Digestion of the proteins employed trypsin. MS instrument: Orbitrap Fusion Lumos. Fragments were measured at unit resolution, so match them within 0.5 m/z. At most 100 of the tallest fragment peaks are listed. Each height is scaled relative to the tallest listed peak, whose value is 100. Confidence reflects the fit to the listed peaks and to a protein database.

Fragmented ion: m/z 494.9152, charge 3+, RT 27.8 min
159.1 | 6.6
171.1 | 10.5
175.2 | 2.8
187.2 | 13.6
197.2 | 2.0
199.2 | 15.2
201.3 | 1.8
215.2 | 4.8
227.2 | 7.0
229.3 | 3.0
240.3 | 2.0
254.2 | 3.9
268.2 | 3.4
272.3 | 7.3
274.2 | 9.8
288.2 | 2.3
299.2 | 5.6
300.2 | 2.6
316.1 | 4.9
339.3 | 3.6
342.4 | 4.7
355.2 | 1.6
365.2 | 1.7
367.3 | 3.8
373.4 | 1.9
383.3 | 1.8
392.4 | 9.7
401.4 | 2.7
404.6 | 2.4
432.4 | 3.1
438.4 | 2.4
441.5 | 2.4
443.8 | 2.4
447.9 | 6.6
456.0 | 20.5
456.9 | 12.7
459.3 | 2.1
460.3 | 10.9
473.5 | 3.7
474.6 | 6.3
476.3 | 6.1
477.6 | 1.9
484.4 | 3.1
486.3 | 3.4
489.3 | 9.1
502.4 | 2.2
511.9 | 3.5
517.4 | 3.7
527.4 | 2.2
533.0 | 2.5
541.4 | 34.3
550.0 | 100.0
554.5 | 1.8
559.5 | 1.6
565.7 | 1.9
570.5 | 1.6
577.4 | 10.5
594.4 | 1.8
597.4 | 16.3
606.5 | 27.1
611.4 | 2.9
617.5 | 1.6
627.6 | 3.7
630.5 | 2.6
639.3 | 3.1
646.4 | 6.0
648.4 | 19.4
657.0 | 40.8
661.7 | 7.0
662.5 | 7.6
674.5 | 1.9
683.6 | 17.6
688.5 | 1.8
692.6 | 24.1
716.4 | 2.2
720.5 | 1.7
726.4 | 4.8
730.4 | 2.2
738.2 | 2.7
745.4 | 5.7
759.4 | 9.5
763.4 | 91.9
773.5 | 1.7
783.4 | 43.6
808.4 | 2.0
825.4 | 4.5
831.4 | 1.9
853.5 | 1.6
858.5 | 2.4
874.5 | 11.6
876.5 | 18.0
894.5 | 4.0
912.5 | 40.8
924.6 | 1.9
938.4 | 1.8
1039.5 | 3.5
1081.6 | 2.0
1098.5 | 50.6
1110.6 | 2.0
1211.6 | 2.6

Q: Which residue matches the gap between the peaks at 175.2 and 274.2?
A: The observed gap, 99.0, agrees with the residue mass of valine (V), 99.1.

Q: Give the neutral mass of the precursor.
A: Subtract 1.00728 from the m/z and multiply the result by 3: 1481.724 Da.

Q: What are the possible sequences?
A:
1. VATIWEGEHGEVR [0.99]

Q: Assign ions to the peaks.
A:
y1 175.2
y2 274.2
y4 460.3
y5 597.4
y6 726.4
y7 783.4
y7^2 392.4
y8 912.5
y9 1098.5
y9^2 550.0
y10 1211.6
y10^2 606.5
y11^2 657.0
y12^2 692.6
b2 171.1
b3 272.3
b8^2 443.8
y12-H2O^2 683.6
b3-H2O 254.2
b4-H2O 367.3
precursor-H2O^3 489.3
immonium W 159.1

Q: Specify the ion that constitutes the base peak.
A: You are looking at y9^2 at m/z 550.0, which corresponds to the last 9 residues (WEGEHGEVR), charge 2+.

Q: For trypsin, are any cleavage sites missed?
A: Missed sites: 0.

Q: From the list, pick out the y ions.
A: y1, y2, y4, y5, y6, y7, y8, y9, y10, y11 and y12.